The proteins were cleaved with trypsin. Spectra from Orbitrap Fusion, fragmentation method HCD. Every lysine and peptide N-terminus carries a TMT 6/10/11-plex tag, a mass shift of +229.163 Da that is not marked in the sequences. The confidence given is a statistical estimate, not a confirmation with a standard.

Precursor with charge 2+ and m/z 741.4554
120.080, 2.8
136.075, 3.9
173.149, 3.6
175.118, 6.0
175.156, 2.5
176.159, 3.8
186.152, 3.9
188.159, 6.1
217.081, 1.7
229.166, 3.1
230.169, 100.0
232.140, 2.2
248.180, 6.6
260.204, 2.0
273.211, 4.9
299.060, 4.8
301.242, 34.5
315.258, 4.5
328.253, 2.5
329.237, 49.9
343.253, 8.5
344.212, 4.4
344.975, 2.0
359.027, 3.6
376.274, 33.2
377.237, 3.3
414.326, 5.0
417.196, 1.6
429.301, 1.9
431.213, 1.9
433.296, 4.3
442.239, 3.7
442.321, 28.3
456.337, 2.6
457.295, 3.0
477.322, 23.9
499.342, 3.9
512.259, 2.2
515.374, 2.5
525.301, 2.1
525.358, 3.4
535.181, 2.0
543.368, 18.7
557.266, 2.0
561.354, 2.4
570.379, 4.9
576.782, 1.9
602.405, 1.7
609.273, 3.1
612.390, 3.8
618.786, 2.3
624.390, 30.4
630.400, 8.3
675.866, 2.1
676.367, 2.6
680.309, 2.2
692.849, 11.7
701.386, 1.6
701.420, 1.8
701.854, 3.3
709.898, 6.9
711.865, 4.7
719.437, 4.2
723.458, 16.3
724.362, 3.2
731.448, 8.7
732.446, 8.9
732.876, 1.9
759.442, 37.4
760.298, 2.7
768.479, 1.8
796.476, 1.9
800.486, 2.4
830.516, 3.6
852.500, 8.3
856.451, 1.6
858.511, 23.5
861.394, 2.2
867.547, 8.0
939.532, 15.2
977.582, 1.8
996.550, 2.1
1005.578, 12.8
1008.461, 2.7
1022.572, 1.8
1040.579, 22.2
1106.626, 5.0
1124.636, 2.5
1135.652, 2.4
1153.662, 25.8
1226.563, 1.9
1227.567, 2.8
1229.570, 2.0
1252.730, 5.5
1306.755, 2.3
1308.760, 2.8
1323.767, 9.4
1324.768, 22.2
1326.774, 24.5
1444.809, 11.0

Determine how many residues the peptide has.
A total of 9 residues.

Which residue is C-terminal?
It is lysine (K).

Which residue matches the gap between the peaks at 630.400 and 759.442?
The separation is 129.042, consistent with glutamate (E) at residue mass 129.043.

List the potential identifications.
VLTSEVFTK [probable]

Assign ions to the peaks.
Imm-F: 120.08
internal-SE: 217.08
tag ion: 230.17
a1: 301.24
b1: 329.24
y1: 376.27
a2: 414.33
internal-TSEV: 417.20
internal-LTSE: 431.21
b2: 442.32
y2: 477.32
a3: 515.37
b3-H2O: 525.36
b3: 543.37
a4: 602.41
b4-H2O: 612.39
y3: 624.39
b4: 630.40
y4: 723.46
a5: 731.45
precursor-H2O^2+: 732.45
b5: 759.44
a6: 830.52
y5: 852.50
b6: 858.51
y6: 939.53
a7: 977.58
b7: 1005.58
y7-H2O: 1022.57
y7: 1040.58
b8: 1106.63
y8-H2O: 1135.65
y8: 1153.66